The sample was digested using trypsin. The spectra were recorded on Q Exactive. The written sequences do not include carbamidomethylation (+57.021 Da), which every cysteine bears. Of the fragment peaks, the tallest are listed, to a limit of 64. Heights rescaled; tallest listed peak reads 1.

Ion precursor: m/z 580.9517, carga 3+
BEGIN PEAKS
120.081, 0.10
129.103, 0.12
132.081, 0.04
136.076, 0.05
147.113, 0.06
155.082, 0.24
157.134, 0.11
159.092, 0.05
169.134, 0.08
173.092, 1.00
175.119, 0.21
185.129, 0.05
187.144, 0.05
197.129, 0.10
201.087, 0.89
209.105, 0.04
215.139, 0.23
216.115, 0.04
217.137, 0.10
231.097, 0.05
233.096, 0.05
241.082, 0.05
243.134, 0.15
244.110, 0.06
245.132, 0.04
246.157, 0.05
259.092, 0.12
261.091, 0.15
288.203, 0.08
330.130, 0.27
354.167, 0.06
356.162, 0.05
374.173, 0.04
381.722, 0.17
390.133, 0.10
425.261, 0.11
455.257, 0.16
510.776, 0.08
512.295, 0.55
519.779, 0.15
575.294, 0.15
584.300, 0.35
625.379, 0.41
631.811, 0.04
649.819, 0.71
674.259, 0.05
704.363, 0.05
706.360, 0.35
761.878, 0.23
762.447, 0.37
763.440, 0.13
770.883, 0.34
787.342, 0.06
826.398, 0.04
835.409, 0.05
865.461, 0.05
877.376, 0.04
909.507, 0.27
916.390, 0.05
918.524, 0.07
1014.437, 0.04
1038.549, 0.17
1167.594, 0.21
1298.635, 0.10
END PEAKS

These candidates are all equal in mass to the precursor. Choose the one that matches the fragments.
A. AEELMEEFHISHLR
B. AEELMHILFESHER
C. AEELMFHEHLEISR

A: AEELMEEFHISHLR. Match counts for b and y ions: 19 for A, 11 for B and 11 for C.

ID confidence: 99%
Fragment ions: y1 (175.119) | y2 (288.203) | y3 (425.261) | y4 (512.295) | y5 (625.379) | y6²⁺ (381.722) | y7 (909.507) | y7²⁺ (455.257) | y8 (1038.549) | y8²⁺ (519.779) | y9 (1167.594) | y9²⁺ (584.300) | y10 (1298.635) | y10²⁺ (649.819) | y11²⁺ (706.360) | y12²⁺ (770.883) | y13²⁺ (835.409) | b2 (201.087) | b3 (330.130) | y8-H2O²⁺ (510.776) | y12-H2O²⁺ (761.878) | y13-H2O²⁺ (826.398) | a2 (173.092) | internal EL-CO (215.139) | internal LM-CO (217.137) | internal EE-CO (231.097) | internal ME-CO (233.096) | internal EE-H2O (241.082) | internal EL (243.134) | internal LM (245.132) | internal EE (259.092) | internal ME (261.091) | internal ELM-H2O (356.162) | internal ELM (374.173) | internal MEE (390.133) | imm(F) (120.081)